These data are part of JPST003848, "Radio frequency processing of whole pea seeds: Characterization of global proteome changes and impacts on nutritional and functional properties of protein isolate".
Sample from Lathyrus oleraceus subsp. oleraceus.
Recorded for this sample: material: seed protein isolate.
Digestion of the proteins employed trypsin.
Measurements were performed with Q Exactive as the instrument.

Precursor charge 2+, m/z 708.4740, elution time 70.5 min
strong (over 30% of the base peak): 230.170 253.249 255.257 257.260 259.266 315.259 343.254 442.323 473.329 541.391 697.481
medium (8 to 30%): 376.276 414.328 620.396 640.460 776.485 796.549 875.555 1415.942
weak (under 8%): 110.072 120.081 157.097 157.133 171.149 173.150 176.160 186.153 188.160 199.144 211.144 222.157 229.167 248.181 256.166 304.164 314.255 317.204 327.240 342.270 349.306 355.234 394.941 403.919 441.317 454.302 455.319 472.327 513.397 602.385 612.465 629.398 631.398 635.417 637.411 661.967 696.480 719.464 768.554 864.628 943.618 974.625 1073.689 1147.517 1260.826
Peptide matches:
1) (+229.16)-IVVVGVFPK(+229.16) 99%
Elemental formula: C64[13C]8H120N12[15N]2O14 | Explained intensity: 67% | Bond coverage: 8 of 8 | Taxon: Pisum sativum | Observed mass: 1414.933 Da
Assigned peaks:
473.329: y2+
230.170: whole tag
442.323: b2+
343.254: b1+
541.391: b3+
697.481: b5+
315.259: a1+
620.396: y3+
640.460: b4+
796.549: b6+
376.276: y1+
776.485: y5+
1415.942: p+
414.328: a2+
875.555: y6+
513.397: a3+
256.166: internal VVG
355.234: internal VVVG
120.081: imm(F)
943.618: b7+
768.554: a6+
199.144: internal VV
1073.689: y8+
612.465: a4+
171.149: internal VV-CO
602.385: y3-H2O+
974.625: y7+
719.464: y4+
157.097: internal VG
304.164: internal GVF
455.319: y2-H2O+